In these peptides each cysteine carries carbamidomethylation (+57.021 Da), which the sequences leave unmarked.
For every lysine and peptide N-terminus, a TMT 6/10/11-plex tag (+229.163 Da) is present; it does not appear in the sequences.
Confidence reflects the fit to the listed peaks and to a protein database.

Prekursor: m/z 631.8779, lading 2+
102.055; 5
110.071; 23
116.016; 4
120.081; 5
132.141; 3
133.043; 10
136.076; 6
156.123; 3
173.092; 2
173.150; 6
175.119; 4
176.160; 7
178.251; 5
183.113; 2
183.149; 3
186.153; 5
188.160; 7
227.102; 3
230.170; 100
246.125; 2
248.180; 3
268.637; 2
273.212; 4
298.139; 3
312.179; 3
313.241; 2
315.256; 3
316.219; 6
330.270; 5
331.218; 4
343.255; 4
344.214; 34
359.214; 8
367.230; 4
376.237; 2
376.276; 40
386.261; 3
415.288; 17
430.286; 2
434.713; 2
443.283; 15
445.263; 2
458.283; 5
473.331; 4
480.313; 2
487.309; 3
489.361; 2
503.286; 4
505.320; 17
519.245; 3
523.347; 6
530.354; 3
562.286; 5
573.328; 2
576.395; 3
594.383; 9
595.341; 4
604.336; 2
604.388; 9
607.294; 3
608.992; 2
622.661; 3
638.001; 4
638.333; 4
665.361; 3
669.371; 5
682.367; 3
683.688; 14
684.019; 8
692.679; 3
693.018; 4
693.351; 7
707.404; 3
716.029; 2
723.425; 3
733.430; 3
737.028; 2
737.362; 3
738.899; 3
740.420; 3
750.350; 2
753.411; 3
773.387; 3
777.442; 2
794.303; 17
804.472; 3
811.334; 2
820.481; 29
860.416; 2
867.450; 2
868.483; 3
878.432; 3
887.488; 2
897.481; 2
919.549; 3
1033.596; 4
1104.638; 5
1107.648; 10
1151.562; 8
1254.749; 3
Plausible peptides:
#1 NVPEAFK, 99%
Elemental formula: C53[13C]8H97N11[15N]2O15
Intensity explained: 43%
Bonds covered: 6 of 6
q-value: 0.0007
Organism: Homo sapiens
Fragment ions:
- 230.170: whole tag
- 376.276: y1
- 344.214: b1
- 820.481: y5
- 415.288: a2
- 443.283: b2
- 594.383: y3
- 523.347: y2
- 316.219: a1
- 120.081: F immonium
- 102.055: E immonium
- 919.549: y6
- 723.425: y4
- 740.420: b5
- 298.139: internal PEA
- 887.488: b6

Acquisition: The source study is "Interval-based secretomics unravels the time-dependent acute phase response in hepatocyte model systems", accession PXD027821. The sample is from Homo sapiens. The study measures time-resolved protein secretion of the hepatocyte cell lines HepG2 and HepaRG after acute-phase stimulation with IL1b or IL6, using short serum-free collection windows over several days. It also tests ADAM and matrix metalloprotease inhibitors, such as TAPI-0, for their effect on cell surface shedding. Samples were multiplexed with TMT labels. The sample: material: secretome (cell culture supernatant). The protease used was trypsin. Tandem mass spectra were obtained on Q Exactive.